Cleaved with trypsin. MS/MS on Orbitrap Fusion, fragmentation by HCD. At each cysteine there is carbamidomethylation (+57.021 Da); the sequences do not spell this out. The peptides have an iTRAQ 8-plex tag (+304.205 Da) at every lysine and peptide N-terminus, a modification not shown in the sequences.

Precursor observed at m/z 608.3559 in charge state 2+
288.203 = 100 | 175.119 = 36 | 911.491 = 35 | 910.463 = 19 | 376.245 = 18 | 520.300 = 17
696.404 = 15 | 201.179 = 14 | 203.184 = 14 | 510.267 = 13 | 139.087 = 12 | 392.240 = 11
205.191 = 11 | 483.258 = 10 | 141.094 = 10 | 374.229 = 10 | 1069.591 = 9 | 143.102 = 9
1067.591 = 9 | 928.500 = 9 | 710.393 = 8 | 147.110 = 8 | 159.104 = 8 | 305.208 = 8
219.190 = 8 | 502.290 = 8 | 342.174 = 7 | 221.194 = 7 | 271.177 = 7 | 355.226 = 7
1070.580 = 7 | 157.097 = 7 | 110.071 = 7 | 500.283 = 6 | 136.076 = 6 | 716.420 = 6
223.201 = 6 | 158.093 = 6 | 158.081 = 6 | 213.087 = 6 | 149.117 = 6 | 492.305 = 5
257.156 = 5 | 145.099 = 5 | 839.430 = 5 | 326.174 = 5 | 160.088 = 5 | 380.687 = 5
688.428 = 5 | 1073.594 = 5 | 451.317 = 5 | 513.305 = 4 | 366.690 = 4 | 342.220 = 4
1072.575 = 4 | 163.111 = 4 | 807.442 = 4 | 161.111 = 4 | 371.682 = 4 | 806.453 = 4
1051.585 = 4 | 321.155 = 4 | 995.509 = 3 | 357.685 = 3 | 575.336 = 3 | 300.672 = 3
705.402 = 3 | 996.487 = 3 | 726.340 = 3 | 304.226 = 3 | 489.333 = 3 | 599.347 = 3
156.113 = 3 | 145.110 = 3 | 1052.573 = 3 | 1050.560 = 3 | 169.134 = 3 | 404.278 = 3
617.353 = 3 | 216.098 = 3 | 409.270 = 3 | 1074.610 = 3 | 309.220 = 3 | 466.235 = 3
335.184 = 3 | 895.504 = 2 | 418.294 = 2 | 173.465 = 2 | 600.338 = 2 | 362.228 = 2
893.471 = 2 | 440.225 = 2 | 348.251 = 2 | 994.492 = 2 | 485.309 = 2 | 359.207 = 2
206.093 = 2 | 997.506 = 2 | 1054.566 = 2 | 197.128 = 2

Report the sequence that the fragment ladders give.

The precursor, m/z 608.3559 with charge state 2+, has neutral mass 1214.697 Da.

The y-ion series, read from the C-terminus, with a start of 19.018 (water plus a proton):
y1 175.119: +156.101 = R
y2 288.203: +113.084 = L/I
y4 500.283: +212.080 = tentatively D + P, order unknown
y5 599.347: +99.064 = V
y6 696.404: +97.057 = P
Final y -> MH+: 519.30 = tentatively N + T, or Q + S, after taking off the terminal +304.21, order unknown

b series, N-terminal residue first, counted from a proton (1.007):
b1 392.240: +391.233 = S with the terminal +304.21
b2 520.300: +128.060 = Q
b3 617.353: +97.053 = P
b4 716.420: +99.067 = V
b6 928.500: +212.080 = tentatively D + P, order unknown
Gap between the last b ion and the whole peptide (MH+, less water): 269.19 = tentatively L/I + R, order unknown

The steps fix SQPV(212.080 Da)LR, where a mass stands for residues that they leave open. Each L may be isoleucine.

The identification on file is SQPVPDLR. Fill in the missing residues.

212.080 Da is PD, whose residues add up to 212.080.
Total: 1214.693 Da calculated, 1214.697 Da from the precursor.

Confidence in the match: near certain
Interpreted peaks: 158.093 = y1-NH3 | 175.119 = y1 | 271.177 = y2-NH3 | 288.203 = y2 | 392.240 = b1 | 483.258 = y4-NH3 | 492.305 = a2 | 500.283 = y4 | 502.290 = b2-H2O | 520.300 = b2 | 599.347 = y5 | 600.338 = b3-NH3 | 617.353 = b3 | 688.428 = a4 | 696.404 = y6 | 716.420 = b4 | 806.453 = y7-H2O | 807.442 = y7-NH3 | 911.491 = b6-NH3 | 928.500 = b6